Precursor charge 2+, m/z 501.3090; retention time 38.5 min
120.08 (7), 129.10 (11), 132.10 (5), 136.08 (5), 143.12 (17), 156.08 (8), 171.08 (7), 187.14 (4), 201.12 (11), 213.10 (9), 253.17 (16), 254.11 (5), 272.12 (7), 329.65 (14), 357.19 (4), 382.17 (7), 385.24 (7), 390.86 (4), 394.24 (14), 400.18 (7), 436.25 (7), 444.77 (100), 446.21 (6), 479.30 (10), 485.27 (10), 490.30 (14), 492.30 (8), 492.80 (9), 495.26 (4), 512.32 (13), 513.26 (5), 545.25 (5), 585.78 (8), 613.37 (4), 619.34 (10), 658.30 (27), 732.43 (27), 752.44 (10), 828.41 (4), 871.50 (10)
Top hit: IRLETRTL [0.99]
PTMs: none; Elemental formula: C43H80N14O13; Calculated monoisotopic mass: 1000.6029 Da; Matched intensity: 52%; Backbone bonds with an ion: 7 of 7; Protein: Non-POU domain-containing octamer-binding protein (NONO, Q15233); Location: 114-121; Organism: Homo sapiens; Measured neutral mass: 1000.603 Da; Stretches of unproven order: none
Assignments: 444.77: y7++, 732.43: y6, 253.17: b2-NH3, 490.30: y4, 512.32: b4, 619.34: y5, 871.50: y7-NH3, 752.44: b6-NH3, 492.80: p-NH3++, 492.30: p-H2O++, 385.24: b6++, 436.25: y7-NH3++, 132.10: y1, 613.37: b5

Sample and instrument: Origin (species): Homo sapiens. Peptides were produced with chymotrypsin as the protease. The fragmentation method was HCD, and the measurements were made on Orbitrap Eclipse.